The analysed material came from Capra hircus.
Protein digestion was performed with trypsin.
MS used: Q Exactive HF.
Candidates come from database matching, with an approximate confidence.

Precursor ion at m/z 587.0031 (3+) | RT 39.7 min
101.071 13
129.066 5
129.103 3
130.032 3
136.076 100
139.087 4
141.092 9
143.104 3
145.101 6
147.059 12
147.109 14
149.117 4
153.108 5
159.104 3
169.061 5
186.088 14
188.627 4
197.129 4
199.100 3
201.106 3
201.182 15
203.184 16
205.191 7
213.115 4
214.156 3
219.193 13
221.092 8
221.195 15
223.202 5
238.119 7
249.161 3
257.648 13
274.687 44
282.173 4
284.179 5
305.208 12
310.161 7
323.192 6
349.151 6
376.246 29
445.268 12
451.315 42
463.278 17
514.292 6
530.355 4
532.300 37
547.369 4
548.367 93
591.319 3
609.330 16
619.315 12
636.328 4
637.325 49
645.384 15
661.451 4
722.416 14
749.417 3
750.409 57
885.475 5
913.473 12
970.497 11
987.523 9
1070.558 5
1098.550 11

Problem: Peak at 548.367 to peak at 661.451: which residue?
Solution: The two peaks differ by 113.084; this matches leucine or isoleucine (L/I), residue mass 113.084.

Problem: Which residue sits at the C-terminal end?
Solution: K (lysine).

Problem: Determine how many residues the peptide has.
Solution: Length: 10 residues.

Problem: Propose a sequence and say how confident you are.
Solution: [iTRAQ8plex]-ASC[Propionamide]LYGQLPK[iTRAQ8plex]
Assignment confidence: probable

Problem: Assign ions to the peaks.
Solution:
imm. Q 101.071
imm. Y 136.076
GQ internal 186.088
YG internal 221.092
y2^2+ 274.687
YGQ internal 349.151
b1 376.246
b2-H2O 445.268
y1 451.315
b2 463.278
y2-H2O 530.355
y2 548.367
a3 609.330
b3-H2O 619.315
b3 637.325
y3 661.451
a4 722.416
b4 750.409
a5 885.475
b5 913.473
b6 970.497
a7 1070.558
b7 1098.550